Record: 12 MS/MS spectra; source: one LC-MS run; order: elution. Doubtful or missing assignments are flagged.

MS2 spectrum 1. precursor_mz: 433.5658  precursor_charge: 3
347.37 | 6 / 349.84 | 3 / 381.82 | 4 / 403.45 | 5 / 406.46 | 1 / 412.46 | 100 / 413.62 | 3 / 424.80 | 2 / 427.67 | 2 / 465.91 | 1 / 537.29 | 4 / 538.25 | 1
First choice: no reliable match

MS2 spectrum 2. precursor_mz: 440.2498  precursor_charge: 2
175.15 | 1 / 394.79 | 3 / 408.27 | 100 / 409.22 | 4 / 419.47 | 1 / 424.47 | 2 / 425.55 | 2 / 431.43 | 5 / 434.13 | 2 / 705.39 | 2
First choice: not identified

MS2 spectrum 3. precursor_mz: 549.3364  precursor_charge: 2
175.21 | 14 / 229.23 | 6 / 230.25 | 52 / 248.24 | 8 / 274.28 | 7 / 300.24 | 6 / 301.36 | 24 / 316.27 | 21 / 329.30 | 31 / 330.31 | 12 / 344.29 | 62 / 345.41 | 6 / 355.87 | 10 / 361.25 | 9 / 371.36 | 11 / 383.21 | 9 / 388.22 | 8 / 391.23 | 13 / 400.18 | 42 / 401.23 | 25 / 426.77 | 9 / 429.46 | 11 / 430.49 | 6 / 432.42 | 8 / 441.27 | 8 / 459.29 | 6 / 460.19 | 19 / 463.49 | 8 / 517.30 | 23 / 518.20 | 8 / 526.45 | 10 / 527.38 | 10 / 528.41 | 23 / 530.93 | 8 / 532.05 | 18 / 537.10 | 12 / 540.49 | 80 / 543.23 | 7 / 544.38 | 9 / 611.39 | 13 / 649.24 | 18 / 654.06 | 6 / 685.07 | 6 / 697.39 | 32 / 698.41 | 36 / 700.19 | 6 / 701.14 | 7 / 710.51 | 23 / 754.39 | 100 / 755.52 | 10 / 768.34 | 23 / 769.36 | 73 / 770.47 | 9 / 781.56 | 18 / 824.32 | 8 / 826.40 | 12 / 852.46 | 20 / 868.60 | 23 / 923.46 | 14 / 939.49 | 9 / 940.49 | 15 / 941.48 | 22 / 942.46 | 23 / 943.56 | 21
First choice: [TMT6plex]-NPIGVAAAR - 98%
Modifications: a TMT 6/10/11-plex tag on the N-terminus
Formula: C45[13C]4H85N14[15N]O13
Explained intensity: 38%
Interpreted peaks: 175.21 is y1, 388.22 is y4, 544.38 is y6, 329.30 is y7++, 754.39 is y8, 344.29 is b1, 441.27 is b2, 611.39 is b4, 710.51 is b5, 781.56 is b6, 852.46 is b7, 923.46 is b8, 229.23 is y2-NH3, 300.24 is y3-NH3, 527.38 is y6-NH3, 316.27 is a1, 526.45 is a3, 540.49 is prec-H2O++, 755.52 is y8 M+1

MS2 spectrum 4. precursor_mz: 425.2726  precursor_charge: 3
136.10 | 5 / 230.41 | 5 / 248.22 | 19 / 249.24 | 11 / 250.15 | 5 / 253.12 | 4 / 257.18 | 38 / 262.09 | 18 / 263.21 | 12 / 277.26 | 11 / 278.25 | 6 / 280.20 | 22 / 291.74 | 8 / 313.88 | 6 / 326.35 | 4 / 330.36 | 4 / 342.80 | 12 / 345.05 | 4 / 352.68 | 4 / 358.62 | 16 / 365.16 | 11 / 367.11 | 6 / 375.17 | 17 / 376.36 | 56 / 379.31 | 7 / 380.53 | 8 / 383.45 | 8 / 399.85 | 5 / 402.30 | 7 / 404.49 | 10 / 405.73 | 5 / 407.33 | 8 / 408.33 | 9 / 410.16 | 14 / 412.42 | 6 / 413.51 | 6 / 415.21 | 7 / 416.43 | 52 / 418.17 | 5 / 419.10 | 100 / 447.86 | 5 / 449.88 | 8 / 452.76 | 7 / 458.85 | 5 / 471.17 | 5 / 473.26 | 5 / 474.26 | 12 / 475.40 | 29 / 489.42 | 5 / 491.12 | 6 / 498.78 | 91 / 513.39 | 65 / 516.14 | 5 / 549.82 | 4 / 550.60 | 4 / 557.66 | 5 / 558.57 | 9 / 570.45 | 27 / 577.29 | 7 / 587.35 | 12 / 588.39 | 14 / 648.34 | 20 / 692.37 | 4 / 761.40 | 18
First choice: [TMT6plex]-LYAALHK[TMT6plex] - 50%
Interpreted peaks: 376.36 is y1, 513.39 is y2, 577.29 is b3, 648.34 is b4, 761.40 is b5, 449.88 is b6++, 257.18 is y5+++ or y2++, 419.10 is prec-H2O+++, 136.10 is Imm-Y

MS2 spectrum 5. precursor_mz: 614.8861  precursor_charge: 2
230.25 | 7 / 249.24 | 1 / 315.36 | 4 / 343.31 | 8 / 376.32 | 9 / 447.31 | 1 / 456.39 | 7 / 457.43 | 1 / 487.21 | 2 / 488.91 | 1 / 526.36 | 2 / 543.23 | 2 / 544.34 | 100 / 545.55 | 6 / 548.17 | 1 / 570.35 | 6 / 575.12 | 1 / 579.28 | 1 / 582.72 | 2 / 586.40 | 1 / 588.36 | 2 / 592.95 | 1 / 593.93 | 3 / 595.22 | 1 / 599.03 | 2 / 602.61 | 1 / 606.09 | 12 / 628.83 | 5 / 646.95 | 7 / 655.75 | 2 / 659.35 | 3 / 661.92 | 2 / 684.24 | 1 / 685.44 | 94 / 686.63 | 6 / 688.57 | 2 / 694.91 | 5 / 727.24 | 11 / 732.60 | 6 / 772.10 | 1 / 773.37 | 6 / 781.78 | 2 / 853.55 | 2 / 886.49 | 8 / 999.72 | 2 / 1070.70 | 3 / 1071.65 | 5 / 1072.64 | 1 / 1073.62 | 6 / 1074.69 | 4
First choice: [TMT6plex]-LLNDPAK[TMT6plex] - 95%
Modifications: a TMT 6/10/11-plex tag on the N-terminus and a TMT 6/10/11-plex tag on K7
Formula: C50[13C]8H99N11[15N]2O15
Explained intensity: 72%
Interpreted peaks: 376.32 is y1, 447.31 is y2, 544.34 is y3, 659.35 is y4, 773.37 is y5, 886.49 is y6, 343.31 is b1, 456.39 is b2, 570.35 is b3, 685.44 is b4, 853.55 is b6, 315.36 is a1, 606.09 is prec-H2O++, 457.43 is b2 M+1, 686.63 is b4 M+1

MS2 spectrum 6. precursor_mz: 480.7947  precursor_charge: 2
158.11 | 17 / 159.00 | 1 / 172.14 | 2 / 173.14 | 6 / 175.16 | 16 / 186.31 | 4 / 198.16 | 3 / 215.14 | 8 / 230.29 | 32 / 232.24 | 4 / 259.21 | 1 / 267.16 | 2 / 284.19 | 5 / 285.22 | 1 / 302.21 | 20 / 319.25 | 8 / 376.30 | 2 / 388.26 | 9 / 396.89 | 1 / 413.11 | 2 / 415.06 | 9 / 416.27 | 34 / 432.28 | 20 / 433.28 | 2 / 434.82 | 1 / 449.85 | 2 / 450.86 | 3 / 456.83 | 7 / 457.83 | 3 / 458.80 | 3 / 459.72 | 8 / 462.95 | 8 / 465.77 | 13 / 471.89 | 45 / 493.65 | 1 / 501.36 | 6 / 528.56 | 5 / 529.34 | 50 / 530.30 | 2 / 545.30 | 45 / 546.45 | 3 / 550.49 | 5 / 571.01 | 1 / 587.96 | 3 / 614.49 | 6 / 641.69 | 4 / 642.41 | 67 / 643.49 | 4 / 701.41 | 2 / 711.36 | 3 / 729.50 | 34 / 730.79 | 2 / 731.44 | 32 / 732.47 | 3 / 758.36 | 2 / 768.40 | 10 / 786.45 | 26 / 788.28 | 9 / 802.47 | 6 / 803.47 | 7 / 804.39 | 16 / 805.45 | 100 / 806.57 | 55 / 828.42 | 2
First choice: unassigned

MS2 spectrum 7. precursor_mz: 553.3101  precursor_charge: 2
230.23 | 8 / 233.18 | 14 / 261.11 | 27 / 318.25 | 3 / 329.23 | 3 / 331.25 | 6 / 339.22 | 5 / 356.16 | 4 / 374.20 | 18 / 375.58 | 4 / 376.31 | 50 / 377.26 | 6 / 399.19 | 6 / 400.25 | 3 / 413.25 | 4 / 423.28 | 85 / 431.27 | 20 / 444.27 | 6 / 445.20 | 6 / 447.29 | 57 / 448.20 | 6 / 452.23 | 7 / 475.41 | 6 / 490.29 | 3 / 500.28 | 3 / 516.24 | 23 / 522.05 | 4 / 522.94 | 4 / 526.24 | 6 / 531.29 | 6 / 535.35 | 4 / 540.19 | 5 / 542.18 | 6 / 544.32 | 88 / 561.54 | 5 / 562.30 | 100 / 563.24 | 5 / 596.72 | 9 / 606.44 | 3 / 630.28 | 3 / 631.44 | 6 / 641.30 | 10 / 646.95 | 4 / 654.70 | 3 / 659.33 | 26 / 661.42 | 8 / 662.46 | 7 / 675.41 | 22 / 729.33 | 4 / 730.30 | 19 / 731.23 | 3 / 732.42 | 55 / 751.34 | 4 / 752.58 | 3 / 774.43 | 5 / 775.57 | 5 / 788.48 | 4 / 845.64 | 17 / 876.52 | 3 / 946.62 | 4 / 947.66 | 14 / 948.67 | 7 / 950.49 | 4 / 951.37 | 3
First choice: [Acetyl]-M[Oxidation]ADVALAK[TMT6plex] - 25%
Interpreted peaks: 376.31 is y1, 447.29 is y2, 631.44 is y4, 845.64 is y6, 423.28 is y6++, 261.11 is b2, 659.33 is b6, 730.30 is b7, 641.30 is b6-H2O, 233.18 is a2, 544.32 is prec-H2O++, 377.26 is y1 M+1, 448.20 is y2 M+1, 731.23 is b7 M+1

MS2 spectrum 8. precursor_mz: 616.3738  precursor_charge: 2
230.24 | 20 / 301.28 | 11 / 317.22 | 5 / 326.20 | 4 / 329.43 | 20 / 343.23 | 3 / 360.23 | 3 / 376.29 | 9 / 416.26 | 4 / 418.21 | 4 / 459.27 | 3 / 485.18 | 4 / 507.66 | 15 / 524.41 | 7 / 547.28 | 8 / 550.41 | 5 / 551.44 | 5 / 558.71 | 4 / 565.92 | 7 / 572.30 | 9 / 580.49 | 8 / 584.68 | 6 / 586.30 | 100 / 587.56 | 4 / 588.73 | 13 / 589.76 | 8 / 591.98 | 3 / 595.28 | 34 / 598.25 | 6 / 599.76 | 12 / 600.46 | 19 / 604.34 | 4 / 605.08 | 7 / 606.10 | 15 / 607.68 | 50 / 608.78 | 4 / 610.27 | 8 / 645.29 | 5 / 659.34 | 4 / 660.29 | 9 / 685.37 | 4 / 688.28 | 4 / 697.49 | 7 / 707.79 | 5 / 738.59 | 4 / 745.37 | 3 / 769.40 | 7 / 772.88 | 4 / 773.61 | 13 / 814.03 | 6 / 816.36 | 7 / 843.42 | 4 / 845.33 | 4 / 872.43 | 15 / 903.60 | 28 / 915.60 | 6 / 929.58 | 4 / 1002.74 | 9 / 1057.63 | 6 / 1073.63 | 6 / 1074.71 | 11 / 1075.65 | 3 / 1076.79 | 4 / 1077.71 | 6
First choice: no reliable match

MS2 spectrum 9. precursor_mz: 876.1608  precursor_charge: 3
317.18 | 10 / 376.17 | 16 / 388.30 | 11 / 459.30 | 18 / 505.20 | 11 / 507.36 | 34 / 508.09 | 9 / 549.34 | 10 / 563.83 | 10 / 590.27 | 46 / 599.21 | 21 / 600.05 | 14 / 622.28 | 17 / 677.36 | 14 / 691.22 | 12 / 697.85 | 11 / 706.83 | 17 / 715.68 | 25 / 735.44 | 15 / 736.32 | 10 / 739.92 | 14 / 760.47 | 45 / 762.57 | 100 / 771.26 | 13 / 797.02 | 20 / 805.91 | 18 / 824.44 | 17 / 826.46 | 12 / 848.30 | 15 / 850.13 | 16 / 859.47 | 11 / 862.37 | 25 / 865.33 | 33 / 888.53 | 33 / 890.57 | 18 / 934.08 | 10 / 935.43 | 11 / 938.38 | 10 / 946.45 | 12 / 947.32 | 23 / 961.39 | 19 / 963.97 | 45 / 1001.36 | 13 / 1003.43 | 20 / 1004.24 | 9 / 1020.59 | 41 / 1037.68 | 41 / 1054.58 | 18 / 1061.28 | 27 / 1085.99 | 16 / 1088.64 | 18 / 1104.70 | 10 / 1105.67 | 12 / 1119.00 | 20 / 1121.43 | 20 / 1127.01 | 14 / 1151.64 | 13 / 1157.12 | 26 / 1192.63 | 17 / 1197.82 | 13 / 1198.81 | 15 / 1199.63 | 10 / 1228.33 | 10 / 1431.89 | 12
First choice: [TMT6plex]-RDQLAAELAPIDQQLLDMK[TMT6plex] - 70%
Interpreted peaks: 376.17 is y1, 507.36 is y2, 622.28 is y3, 735.44 is y4, 1104.70 is y7, 715.68 is y10++, 1121.43 is y18++, 563.83 is b8++, 1197.82 is b9, 599.21 is b9++, 946.45 is b15++, 1003.43 is b16++, 590.27 is b9-H2O++

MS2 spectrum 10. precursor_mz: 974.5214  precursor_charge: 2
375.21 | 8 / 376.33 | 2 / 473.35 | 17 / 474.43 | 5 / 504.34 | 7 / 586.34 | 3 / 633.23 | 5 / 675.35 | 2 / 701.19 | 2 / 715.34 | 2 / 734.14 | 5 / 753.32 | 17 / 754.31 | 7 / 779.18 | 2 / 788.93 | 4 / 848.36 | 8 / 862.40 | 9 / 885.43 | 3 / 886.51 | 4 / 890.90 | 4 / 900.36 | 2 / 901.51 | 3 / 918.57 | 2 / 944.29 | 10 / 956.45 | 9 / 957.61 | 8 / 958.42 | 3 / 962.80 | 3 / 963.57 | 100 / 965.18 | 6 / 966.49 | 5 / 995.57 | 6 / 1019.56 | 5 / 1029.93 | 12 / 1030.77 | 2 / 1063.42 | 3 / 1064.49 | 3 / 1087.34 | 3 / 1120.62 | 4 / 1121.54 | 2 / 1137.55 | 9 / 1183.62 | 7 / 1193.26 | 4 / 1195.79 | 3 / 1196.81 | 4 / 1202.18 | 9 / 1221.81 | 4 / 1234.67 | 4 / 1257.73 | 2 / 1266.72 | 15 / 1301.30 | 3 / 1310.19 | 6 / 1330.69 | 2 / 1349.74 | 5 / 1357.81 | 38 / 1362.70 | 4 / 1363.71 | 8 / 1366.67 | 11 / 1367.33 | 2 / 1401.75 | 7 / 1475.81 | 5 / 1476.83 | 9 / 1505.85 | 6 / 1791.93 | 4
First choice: none found

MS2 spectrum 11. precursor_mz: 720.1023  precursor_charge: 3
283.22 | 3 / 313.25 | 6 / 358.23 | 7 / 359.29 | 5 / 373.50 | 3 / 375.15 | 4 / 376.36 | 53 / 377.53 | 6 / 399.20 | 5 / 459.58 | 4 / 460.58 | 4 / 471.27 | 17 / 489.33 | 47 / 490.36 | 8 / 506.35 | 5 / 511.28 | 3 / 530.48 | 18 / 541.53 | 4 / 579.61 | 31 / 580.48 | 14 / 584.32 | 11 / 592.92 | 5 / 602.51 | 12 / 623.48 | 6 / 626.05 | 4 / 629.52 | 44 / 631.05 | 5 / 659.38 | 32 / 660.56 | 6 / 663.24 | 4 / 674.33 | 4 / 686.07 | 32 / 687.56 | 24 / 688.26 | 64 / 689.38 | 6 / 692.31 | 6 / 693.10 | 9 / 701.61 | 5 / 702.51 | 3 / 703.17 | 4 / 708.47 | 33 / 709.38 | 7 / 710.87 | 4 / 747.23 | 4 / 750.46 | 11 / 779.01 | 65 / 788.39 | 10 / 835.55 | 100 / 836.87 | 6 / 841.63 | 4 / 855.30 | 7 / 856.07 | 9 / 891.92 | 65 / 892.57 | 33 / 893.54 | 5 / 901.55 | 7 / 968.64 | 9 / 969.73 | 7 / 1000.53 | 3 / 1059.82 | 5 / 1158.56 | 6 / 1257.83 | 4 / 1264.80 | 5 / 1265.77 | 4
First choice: [TMT6plex]-LPAYADGAAVVLEGLLK[TMT6plex] - 99%
Modifications: a TMT 6/10/11-plex tag on the N-terminus and a TMT 6/10/11-plex tag on K17
Formula: C95[13C]8H170N20[15N]2O27
Explained intensity: 64%
Interpreted peaks: 376.36 is y1, 489.33 is y2, 602.51 is y3, 659.38 is y4, 788.39 is y5, 901.55 is y6, 1000.53 is y7, 511.28 is b3, 674.33 is b4, 530.48 is b9++, 1158.56 is b10, 579.61 is b10++, 1257.83 is b11, 629.52 is b11++, 686.07 is b12++, 750.46 is b13++, 779.01 is b14++, 835.55 is b15++, 891.92 is b16++, 358.23 is y1-H2O, 471.27 is y2-H2O, 584.32 is y3-H2O, 377.53 is y1 M+1, 490.36 is y2 M+1, 660.56 is y4 M+1

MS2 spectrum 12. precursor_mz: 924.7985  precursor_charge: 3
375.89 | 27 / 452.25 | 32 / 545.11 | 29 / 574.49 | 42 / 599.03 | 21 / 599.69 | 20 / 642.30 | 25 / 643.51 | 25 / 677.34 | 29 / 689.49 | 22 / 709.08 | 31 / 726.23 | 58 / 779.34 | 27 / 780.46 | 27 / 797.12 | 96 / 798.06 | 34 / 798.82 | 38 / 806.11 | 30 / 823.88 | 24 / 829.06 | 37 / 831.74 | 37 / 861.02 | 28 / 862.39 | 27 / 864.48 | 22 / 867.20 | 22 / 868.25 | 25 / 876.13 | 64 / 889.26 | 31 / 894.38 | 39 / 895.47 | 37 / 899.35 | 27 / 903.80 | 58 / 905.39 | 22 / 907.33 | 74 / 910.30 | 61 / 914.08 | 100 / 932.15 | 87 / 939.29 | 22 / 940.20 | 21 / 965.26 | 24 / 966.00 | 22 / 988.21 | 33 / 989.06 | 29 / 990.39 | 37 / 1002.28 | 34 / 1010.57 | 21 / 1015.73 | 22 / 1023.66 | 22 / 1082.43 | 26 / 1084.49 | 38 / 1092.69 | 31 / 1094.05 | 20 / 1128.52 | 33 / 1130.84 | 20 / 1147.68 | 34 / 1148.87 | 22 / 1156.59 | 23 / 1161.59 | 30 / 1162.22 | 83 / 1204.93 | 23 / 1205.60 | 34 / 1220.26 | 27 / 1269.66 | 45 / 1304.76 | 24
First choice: [TMT6plex]-WLIETQFGEETDAIIAQFM[Oxidation]ER - 90%
Modifications: a TMT 6/10/11-plex tag on the N-terminus and oxidation on M19
Formula: C122[13C]4H191N28[15N]O39S
Explained intensity: 22%
Interpreted peaks: 726.23 is y5, 797.12 is y6, 910.30 is y7, 642.30 is b3, 1147.68 is b7, 932.15 is b14++, 1161.59 is b18++, 779.34 is y6-H2O, 1023.66 is y8 or b16++, 798.06 is y6 M+1, 1148.87 is b7 M+1

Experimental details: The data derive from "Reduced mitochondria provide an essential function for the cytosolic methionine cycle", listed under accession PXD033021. The sample derives from Paratrimastix pyriformis. Cleaved with trypsin. Measured on Orbitrap Fusion (CID). Low-resolution MS/MS; allow 0.5 m/z on fragment masses.